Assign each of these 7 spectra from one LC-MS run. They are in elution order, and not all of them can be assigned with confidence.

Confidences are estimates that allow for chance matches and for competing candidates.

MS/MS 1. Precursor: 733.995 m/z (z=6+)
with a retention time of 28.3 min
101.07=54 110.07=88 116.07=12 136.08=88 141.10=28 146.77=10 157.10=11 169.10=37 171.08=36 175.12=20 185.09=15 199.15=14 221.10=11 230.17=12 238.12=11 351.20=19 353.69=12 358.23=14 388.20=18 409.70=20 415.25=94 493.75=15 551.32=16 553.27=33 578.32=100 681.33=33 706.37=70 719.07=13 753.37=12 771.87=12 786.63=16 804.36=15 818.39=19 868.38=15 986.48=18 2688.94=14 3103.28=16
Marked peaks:
* 578.32 = b_3
* 415.25 = b_2
* 110.07 = H immonium
* 136.08 = Y immonium
* 706.37 = b_4
* 101.07 = Q immonium
* 169.10 = internal-PA
* 553.27 = y_5
* 681.33 = y_6
* 141.10 = internal-PA-CO
* 175.12 = y_1
* 409.70 = y_7++
* 818.39 = y_7
* 986.48 = y_9
* 493.75 = y_9++
* 185.09 = internal-SP
* 358.23 = b_1
* 753.37 = y_14++
* 230.17 = cleaved tag
* 157.10 = internal-SP-CO
Best hit: [+229.1629]-QGYQS[+79.9663]TS[+79.9663]PALSPTHQNSHYRPS[+79.9663]PPHTSPAHQGASYR, 25%; else [+229.1629]-QGYQS[+79.9663]TS[+79.9663]PALS[+79.9663]PTHQNSHYRPSPPHTSPAHQGASYR, 15%; else [+229.1629]-QGYQS[+79.9663]T[+79.9663]SPALSPTHQNSHYRPS[+79.9663]PPHTSPAHQGASYR, 5%; else [+229.1629]-QGYQST[+79.9663]S[+79.9663]PALSPTHQNSHYRPS[+79.9663]PPHTSPAHQGASYR, 5%
Too few site-determining ions to place the modification firmly.

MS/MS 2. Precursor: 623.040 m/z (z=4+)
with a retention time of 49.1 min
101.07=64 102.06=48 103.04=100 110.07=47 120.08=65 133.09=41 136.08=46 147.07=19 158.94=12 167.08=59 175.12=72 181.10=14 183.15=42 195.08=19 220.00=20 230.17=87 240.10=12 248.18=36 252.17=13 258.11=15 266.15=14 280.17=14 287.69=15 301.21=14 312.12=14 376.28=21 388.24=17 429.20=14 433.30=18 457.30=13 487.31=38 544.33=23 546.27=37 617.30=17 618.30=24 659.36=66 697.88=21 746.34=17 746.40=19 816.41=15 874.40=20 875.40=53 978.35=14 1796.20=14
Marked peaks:
* 230.17 = cleaved tag
* 175.12 = y_1
* 659.36 = b_5
* 120.08 = F immonium
* 101.07 = Q immonium
* 875.40 = y_7 M+1
* 102.06 = E immonium
* 487.31 = b_3
* 546.27 = y_4
* 618.30 = y_5 M+1
* 544.33 = b_4
* 874.40 = y_7
* 746.40 = b_6
* 388.24 = b_2
* 746.34 = y_6
* 617.30 = y_5
* 301.21 = b_1
Best hit: [+229.1629]-ASVGDSSQEFS[+79.9663]PIQEAQQDR selected as M+1, 45%; else [+229.1629]-ASVGDSS[+79.9663]QEFSPIQEAQQDR selected as M+1, 45%
Too few site-determining ions to place the modification firmly.
Species: Mus musculus

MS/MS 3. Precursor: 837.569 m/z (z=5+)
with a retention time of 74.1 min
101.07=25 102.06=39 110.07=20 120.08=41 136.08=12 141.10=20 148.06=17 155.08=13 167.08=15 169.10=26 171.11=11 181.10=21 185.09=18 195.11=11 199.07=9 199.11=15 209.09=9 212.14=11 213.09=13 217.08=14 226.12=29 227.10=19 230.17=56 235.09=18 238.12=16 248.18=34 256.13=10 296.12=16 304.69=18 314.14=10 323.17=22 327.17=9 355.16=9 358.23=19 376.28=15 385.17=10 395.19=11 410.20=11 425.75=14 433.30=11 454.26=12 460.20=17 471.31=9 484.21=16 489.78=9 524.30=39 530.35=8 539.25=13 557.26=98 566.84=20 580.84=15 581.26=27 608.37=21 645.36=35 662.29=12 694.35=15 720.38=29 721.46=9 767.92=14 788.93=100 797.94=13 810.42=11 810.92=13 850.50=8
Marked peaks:
* 557.26 = y_5
* 230.17 = cleaved tag
* 102.06 = E immonium
* 524.30 = b_8-H3PO4++
* 645.36 = b_10-H3PO4++
* 101.07 = Q immonium
* 323.17 = internal-QPP
* 608.37 = b_3
* 110.07 = H immonium
* 358.23 = b_1
* 235.09 = y_2
* 304.69 = b_3++
* 148.06 = y_1
* 460.20 = y_4
* 580.84 = b_9-H3PO4++
* 694.35 = b_10++
* 425.75 = b_5++
* 217.08 = y_2-H2O
* 539.25 = y_5-H2O
* 454.26 = b_6++
* 410.20 = internal-PPQS
* 489.78 = b_7++
* 471.31 = b_2
* 327.17 = internal-TQP
* 721.46 = b_4
* 850.50 = b_5
Best hit: [+229.1629]-QLHIEGAS[+79.9663]LELSDDDTES[+79.9663]K[+229.1629]TS[+79.9663]DVNDTQPPQSE, 10%; else [+229.1629]-QLHIEGAS[+79.9663]LELSDDDTESK[+229.1629]TS[+79.9663]DVNDT[+79.9663]QPPQSE, 5%; else [+229.1629]-QLHIEGAS[+79.9663]LELSDDDT[+79.9663]ESK[+229.1629]TS[+79.9663]DVNDTQPPQSE, 5%; else [+229.1629]-QLHIEGAS[+79.9663]LELSDDDT[+79.9663]ES[+79.9663]K[+229.1629]TSDVNDTQPPQSE, 5%
Too few site-determining ions to place the modification firmly.

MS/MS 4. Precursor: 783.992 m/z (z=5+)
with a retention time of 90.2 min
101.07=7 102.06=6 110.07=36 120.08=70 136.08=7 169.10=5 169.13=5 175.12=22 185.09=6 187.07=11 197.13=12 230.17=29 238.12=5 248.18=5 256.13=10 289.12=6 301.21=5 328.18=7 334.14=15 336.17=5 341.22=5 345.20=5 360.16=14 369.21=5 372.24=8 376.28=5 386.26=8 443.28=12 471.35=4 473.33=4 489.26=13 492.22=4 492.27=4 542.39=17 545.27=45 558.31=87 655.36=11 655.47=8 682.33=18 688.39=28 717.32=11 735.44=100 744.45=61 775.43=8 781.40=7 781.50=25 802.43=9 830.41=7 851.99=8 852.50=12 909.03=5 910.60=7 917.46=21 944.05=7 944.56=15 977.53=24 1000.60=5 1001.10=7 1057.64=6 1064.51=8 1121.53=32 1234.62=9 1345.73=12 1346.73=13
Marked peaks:
* 558.31 = b_4
* 120.08 = F immonium
* 545.27 = y_5
* 110.07 = H immonium
* 230.17 = cleaved tag
* 977.53 = y_9
* 175.12 = y_1
* 917.46 = b_7
* 682.33 = y_6
* 542.39 = internal-AIK[+229.1629]
* 944.56 = y_16++ M+1
* 360.16 = y_3-NH3
* 1346.73 = y_13 M+1
* 489.26 = y_9++
* 1345.73 = y_13
* 852.50 = y_14++ M+1
* 443.28 = b_3
* 197.13 = internal-PV
* 187.07 = internal-AD
* 655.36 = b_5
* 256.13 = internal-PSA
* 802.43 = b_6
* 851.99 = y_14++
* 372.24 = b_2
* 655.47 = internal-IAIK[+229.1629]
* 1001.10 = y_17++ M+1
* 944.05 = y_16++
* 781.40 = y_7
* 101.07 = Q immonium
* 185.09 = internal-PS
* 1000.60 = y_17++
* 341.22 = internal-VQL
* 169.13 = internal-PV-CO
* 169.10 = internal-PA
* 301.21 = b_1
* 238.12 = internal-PSA-H2O
* 369.21 = internal-PSAL
* 471.35 = internal-IK[+229.1629]
Best hit: [+229.1629]-AAADPFDTS[+79.9663]S[+79.9663]GS[+79.9663]VQLIAIK[+229.1629]PSALPVVHPASDR, 30%; else [+229.1629]-AAADPFDT[+79.9663]S[+79.9663]SGS[+79.9663]VQLIAIK[+229.1629]PSALPVVHPASDR, 25%; else [+229.1629]-AAADPFDT[+79.9663]S[+79.9663]S[+79.9663]GSVQLIAIK[+229.1629]PSALPVVHPASDR, 25%; else [+229.1629]-AAADPFDT[+79.9663]SS[+79.9663]GS[+79.9663]VQLIAIK[+229.1629]PSALPVVHPASDR, 20%
Too few site-determining ions to place the modification firmly.

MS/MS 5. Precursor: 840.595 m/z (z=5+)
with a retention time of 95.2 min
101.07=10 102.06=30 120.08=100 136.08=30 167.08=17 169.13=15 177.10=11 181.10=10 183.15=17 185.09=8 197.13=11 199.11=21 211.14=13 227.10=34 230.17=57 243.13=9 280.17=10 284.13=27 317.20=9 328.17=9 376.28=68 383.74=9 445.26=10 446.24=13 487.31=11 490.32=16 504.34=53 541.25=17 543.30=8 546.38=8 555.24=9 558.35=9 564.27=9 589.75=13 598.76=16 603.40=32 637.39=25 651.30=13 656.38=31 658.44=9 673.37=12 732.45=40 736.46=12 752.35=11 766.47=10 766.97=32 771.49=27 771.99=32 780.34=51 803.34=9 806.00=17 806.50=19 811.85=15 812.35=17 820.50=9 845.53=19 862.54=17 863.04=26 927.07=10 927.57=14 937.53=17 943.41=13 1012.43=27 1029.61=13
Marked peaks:
* 120.08 = F immonium
* 376.28 = y_1
* 230.17 = cleaved tag
* 504.34 = y_2
* 780.34 = b_5
* 732.45 = y_4
* 227.10 = internal-PE
* 771.99 = y_9++ M+1
* 603.40 = y_3
* 136.08 = Y immonium
* 102.06 = E immonium
* 771.49 = y_9++
* 1012.43 = b_7-H3PO4
* 284.13 = internal-PEG
* 863.04 = y_11-H3PO4++ M+1
* 199.11 = internal-PE-CO
* 845.53 = y_5
* 806.50 = y_10-H3PO4++ M+1
* 862.54 = y_11-H3PO4++
* 806.00 = y_10-H3PO4++
* 167.08 = internal-PS-H2O
* 927.57 = y_12-H3PO4++ M+1
* 651.30 = b_4
* 943.41 = b_6
* 487.31 = y_2-NH3
* 752.35 = a_5
* 927.07 = y_12-H3PO4++
* 101.07 = Q immonium
* 564.27 = b_3
* 317.20 = b_1
* 243.13 = internal-IE
* 658.44 = y_7++
* 185.09 = internal-PS
Best hit: [+229.1629]-SSC[+57.0215]SEYS[+79.9663]PSIES[+79.9663]DPEGFEIS[+79.9663]PEK[+229.1629]IIEVQK[+229.1629], 80%; else [+229.1629]-SSC[+57.0215]SEYS[+79.9663]PS[+79.9663]IESDPEGFEIS[+79.9663]PEK[+229.1629]IIEVQK[+229.1629], 15%
Too few site-determining ions to place the modification firmly.
Species: Mus musculus

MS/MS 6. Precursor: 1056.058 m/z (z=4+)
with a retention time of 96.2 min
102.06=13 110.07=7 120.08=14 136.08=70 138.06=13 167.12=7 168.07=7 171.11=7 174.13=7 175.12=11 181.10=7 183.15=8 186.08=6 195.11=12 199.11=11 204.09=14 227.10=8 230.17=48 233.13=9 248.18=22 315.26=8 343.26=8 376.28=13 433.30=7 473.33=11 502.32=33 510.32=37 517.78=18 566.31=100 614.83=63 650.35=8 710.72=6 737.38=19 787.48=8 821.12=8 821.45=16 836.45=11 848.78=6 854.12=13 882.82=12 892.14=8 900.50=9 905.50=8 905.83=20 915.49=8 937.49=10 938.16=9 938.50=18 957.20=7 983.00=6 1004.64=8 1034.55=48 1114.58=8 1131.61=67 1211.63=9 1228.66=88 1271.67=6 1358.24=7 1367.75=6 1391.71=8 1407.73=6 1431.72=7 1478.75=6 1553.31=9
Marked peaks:
* 136.08 = Y immonium
* 230.17 = cleaved tag
* 102.06 = E immonium
* 175.12 = y_1
* 915.49 = b_12++
* 110.07 = H immonium
* 1431.72 = y_13
Best hit: [+229.1629]-YQNTSPPRSK[+229.1629]PDHVGPAPGEQSAHESHAARPGRSR selected as M+1, 30%; else [+229.1629]-AASEVAGLGAGTPSPSESSALC[+57.0215]ASK[+229.1629]SDESLPDGLSPK[+229.1629] selected as M+3, 15%
The evidence is split between these peptides.

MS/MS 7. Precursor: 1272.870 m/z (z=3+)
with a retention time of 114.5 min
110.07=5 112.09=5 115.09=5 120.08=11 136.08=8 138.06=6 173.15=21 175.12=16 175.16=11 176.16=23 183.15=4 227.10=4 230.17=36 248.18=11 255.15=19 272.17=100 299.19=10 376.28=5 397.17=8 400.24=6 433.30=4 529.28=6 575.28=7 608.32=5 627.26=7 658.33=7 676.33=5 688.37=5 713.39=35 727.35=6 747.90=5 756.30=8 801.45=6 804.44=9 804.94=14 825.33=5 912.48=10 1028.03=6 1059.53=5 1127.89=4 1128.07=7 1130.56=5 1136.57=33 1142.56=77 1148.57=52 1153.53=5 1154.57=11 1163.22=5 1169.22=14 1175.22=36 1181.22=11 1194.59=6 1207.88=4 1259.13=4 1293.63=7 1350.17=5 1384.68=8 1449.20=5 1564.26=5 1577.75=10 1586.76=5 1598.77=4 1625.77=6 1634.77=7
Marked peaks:
* 272.17 = y_2
* 230.17 = cleaved tag
* 713.39 = y_12++
* 255.15 = y_2-NH3
* 175.12 = y_1
* 804.94 = y_14-H3PO4++ M+1
* 120.08 = F immonium
* 912.48 = y_8-H2O
* 804.44 = y_14-H3PO4++
* 756.30 = b_4
* 397.17 = b_1
* 658.33 = b_4-H3PO4
* 575.28 = y_5
* 627.26 = b_3
* 400.24 = b_2-H3PO4
* 529.28 = b_3-H3PO4
* 801.45 = y_7
* 825.33 = b_5-H3PO4
* 1059.53 = y_9
* 747.90 = y_13-H3PO4++
* 112.09 = R-NH3 immonium
* 608.32 = y_10++
* 688.37 = y_6
Best hit: [+229.1629]-S[+79.9663]TEES[+79.9663]LS[+79.9663]EDAFTESELS[+79.9663]PIREELLSSEPR, 70%; else [+229.1629]-ST[+79.9663]EES[+79.9663]LS[+79.9663]EDAFTESELS[+79.9663]PIREELLSSEPR, 10%; else [+229.1629]-S[+79.9663]TEES[+79.9663]LSEDAFT[+79.9663]ESELS[+79.9663]PIREELLSSEPR, 10%
Too few site-determining ions to place the modification firmly.
Species: Mus musculus

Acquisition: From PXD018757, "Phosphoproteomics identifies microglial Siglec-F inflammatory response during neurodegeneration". The sample originates from Mus musculus. The sample: method: TMT labelled, phosphopeptide enrichment, LC-MS/MS. Protease: trypsin. MS2 fragmentation method: HCD.